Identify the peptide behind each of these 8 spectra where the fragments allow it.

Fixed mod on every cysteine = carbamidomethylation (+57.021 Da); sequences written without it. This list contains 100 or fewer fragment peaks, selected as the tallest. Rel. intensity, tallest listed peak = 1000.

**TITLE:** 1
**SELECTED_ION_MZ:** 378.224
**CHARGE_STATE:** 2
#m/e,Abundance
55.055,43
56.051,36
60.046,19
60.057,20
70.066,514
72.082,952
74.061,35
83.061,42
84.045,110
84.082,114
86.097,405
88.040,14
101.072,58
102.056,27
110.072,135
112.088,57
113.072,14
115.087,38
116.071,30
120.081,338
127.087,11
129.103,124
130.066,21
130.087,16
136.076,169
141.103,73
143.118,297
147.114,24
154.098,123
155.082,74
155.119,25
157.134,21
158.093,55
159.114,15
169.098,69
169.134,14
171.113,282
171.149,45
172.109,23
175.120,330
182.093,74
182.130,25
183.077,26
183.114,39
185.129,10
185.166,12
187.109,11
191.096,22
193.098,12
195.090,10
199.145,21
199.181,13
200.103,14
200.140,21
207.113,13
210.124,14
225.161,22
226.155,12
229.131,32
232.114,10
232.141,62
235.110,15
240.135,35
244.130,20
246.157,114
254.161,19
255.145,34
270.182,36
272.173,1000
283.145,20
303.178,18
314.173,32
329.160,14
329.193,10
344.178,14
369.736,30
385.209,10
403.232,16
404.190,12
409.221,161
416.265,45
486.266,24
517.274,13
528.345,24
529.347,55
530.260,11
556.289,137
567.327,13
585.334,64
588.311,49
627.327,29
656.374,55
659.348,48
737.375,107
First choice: VAVVDPR
Confidence: low, 40%
Assignments: 175.120 -> y1, 272.173 -> y2, 486.266 -> y4, 585.334 -> y5, 656.374 -> y6, 171.113 -> b2, 270.182 -> b3, 158.093 -> y1-NH3, 254.161 -> y2-H2O, 255.145 -> y2-NH3, 567.327 -> y5-H2O, 143.118 -> a2, 171.149 -> int. VV-CO, 199.145 -> int. VV, 314.173 -> int. VVD, 385.209 -> int. AVVD, 70.066 -> P immonium, 72.082 -> V immonium, 88.040 -> D immonium, 112.088 -> R-NH3 immonium

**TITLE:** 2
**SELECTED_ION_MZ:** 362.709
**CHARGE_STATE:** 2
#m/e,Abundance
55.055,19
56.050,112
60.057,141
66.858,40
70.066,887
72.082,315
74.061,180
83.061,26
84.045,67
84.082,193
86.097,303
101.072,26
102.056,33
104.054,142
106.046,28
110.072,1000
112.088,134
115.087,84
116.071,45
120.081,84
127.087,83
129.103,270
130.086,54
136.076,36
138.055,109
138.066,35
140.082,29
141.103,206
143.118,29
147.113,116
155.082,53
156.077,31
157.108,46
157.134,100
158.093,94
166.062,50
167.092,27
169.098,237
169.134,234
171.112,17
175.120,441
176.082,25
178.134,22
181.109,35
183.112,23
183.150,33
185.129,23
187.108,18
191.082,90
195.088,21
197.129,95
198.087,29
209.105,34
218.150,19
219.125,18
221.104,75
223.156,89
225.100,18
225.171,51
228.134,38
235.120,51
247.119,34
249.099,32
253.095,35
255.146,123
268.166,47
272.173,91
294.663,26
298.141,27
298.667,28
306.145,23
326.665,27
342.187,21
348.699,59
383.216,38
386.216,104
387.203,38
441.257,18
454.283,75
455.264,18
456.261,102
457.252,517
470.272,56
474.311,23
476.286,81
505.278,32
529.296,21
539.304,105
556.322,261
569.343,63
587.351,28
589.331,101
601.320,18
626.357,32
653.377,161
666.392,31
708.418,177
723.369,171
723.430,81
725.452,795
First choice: APVAGGRP
Confidence: fairly high, 85%
Calculated monoisotopic mass: 723.4028 Da
Bonds covered: 6 of 7
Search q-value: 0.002
Order taken from the database: none
Assignments: 116.071 -> y1, 272.173 -> y2, 386.216 -> y4, 457.252 -> y5, 556.322 -> y6, 653.377 -> y7, 169.098 -> b2, 268.166 -> b3, 255.146 -> y2-NH3, 141.103 -> a2, 228.134 -> int. VAG, 342.187 -> int. AGGR, 70.066 -> P immonium, 72.082 -> V immonium, 112.088 -> R-NH3 immonium

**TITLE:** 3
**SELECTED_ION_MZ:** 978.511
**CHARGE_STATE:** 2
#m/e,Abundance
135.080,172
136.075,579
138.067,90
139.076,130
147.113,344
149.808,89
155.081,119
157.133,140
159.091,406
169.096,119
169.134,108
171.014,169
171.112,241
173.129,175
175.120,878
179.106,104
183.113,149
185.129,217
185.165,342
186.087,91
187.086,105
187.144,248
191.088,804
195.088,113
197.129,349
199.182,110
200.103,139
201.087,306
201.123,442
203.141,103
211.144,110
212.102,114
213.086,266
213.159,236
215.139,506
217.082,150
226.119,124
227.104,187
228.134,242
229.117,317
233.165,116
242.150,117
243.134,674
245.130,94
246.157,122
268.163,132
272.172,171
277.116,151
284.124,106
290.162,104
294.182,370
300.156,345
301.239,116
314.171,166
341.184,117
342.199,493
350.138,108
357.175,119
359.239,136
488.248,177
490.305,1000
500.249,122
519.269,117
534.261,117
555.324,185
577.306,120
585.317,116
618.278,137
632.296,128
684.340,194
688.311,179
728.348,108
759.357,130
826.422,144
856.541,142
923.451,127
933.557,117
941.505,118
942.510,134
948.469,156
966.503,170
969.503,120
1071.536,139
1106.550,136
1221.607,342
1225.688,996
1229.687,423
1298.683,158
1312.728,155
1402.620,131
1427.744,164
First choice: no reliable match

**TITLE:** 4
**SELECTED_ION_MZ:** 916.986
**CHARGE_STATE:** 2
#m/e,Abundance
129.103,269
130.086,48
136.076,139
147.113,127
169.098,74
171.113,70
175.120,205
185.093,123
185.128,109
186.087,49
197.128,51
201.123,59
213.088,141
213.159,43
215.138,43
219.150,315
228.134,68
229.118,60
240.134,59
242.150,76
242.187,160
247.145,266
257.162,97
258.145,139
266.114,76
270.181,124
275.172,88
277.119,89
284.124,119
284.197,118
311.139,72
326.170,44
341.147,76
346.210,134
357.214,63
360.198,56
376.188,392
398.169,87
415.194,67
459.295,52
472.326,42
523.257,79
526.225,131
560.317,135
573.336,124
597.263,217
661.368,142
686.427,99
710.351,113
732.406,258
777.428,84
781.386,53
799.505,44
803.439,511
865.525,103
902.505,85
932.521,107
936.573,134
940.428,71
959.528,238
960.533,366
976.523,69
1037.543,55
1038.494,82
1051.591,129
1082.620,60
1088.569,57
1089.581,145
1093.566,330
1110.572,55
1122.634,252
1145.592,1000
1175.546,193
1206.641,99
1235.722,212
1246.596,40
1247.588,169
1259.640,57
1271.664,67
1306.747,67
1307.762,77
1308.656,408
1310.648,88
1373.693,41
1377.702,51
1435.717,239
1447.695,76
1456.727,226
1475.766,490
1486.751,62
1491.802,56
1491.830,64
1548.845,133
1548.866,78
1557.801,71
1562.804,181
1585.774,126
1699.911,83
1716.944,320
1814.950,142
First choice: none found

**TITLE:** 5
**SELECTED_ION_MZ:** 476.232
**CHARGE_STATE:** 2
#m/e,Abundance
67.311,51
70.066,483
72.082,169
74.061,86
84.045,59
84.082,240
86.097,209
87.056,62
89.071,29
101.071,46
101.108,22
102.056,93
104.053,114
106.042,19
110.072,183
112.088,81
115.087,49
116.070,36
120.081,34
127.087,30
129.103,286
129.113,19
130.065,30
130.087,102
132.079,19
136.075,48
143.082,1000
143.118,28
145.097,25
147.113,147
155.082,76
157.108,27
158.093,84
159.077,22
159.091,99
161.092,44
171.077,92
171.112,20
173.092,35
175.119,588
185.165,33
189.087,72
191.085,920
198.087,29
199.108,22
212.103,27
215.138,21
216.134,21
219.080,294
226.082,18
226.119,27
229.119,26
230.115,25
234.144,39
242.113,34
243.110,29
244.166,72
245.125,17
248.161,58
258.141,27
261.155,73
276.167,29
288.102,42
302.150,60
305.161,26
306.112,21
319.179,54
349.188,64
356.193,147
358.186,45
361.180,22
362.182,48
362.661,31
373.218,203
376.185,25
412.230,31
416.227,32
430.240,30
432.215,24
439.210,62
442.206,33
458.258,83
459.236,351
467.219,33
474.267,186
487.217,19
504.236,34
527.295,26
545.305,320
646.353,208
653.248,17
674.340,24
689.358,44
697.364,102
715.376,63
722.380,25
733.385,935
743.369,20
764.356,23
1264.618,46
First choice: unknown

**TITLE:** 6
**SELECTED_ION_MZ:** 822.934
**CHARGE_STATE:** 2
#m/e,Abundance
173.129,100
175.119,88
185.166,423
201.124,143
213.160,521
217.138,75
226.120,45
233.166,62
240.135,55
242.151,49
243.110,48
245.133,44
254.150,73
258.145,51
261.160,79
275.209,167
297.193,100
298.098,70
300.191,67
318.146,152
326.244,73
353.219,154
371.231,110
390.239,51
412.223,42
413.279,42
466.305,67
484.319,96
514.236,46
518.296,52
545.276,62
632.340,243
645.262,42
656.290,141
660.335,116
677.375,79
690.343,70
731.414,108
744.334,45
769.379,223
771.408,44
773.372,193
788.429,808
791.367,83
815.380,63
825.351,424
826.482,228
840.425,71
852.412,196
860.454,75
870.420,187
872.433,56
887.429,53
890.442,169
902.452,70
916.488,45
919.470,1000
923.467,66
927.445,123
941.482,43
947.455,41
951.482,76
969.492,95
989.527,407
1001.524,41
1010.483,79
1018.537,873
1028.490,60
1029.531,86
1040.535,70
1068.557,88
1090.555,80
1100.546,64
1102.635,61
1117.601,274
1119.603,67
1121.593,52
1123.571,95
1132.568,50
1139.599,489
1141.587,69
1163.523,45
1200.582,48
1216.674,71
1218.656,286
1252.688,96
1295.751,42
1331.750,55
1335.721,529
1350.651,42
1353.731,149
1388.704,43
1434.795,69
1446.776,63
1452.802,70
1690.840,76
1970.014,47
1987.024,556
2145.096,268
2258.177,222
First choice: unassigned

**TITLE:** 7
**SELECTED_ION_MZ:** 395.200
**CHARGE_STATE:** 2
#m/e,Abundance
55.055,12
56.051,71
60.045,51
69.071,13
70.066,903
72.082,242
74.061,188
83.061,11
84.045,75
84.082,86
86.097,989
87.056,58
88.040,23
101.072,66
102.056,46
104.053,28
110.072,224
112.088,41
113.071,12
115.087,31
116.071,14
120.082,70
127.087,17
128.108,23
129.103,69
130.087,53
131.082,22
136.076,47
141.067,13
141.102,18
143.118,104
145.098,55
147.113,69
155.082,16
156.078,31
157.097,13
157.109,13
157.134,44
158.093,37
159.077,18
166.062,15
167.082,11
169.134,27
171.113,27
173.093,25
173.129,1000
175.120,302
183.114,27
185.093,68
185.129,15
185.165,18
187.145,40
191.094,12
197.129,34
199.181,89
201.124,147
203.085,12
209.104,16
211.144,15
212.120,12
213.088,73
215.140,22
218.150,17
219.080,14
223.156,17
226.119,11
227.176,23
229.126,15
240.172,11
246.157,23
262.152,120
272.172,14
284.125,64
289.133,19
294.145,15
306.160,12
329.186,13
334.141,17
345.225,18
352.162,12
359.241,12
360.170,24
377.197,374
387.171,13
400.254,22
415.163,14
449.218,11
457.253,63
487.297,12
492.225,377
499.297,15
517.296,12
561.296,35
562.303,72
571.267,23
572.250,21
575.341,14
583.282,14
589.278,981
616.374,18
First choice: SLPDAMR
Confidence: medium, 80%
Assignments: 175.120 -> y1, 306.160 -> y2, 377.197 -> y3, 492.225 -> y4, 589.278 -> y5, 201.124 -> b2, 157.109 -> y1-H2O, 158.093 -> y1-NH3, 289.133 -> y2-NH3, 360.170 -> y3-NH3, 571.267 -> y5-H2O, 572.250 -> y5-NH3, 183.114 -> b2-H2O, 60.045 -> a1, 173.129 -> a2, 185.093 -> int. PD-CO, 203.085 -> int. AM, 211.144 -> int. LP, 213.088 -> int. PD, 284.125 -> int. PDA, 415.163 -> int. PDAM, 70.066 -> P immonium, 86.097 -> L/I immonium, 88.040 -> D immonium, 104.053 -> M immonium, 112.088 -> R-NH3 immonium

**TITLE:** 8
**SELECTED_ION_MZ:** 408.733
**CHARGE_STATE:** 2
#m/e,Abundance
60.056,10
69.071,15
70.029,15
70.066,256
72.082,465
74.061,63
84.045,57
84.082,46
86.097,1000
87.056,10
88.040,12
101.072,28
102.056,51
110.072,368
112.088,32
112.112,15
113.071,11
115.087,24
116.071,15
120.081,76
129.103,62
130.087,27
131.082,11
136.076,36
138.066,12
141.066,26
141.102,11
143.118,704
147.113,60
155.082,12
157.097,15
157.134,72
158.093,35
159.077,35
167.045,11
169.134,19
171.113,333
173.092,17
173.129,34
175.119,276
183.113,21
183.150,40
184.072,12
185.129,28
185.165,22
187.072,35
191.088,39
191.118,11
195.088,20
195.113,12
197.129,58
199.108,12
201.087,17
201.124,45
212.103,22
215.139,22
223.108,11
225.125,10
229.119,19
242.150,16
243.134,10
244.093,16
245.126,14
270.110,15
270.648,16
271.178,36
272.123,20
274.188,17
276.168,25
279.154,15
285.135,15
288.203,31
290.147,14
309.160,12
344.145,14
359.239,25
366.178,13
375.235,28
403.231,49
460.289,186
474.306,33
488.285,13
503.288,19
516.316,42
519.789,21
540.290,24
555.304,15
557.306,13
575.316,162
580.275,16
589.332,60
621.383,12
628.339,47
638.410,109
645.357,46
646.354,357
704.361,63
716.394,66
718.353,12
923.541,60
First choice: GLADTALR
Confidence: fairly high, 90%
Calculated monoisotopic mass: 815.4501 Da
Bonds covered: 6 of 7
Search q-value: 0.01
Order taken from the database: G1-L2
Assignments: 175.119 -> y1, 288.203 -> y2, 359.239 -> y3, 460.289 -> y4, 575.316 -> y5, 646.354 -> y6, 171.113 -> b2, 242.150 -> b3, 158.093 -> y1-NH3, 271.178 -> y2-NH3, 557.306 -> y5-H2O, 279.154 -> y5-H2O²⁺, 628.339 -> y6-H2O, 143.118 -> a2, 155.082 -> int. TA-H2O, 157.134 -> int. LA-CO, 159.077 -> int. AD-CO, 173.092 -> int. TA, 185.129 -> int. LA, 187.072 -> int. AD, 74.061 -> T immonium, 86.097 -> L/I immonium, 88.040 -> D immonium, 112.088 -> R-NH3 immonium

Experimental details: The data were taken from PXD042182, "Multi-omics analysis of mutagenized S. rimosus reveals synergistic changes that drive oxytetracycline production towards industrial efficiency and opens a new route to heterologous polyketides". Biological source: Streptomyces rimosus subsp. rimosus. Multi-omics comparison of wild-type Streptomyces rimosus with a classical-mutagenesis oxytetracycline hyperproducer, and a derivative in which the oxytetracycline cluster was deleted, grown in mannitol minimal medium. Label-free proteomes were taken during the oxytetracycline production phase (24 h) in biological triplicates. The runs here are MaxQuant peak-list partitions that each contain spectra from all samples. Proteins were proteolysed with trypsin. Data acquired on Q Exactive HF. The peak lists were processed by MaxQuant, which moves fragments of known charge to their 1+ m/z.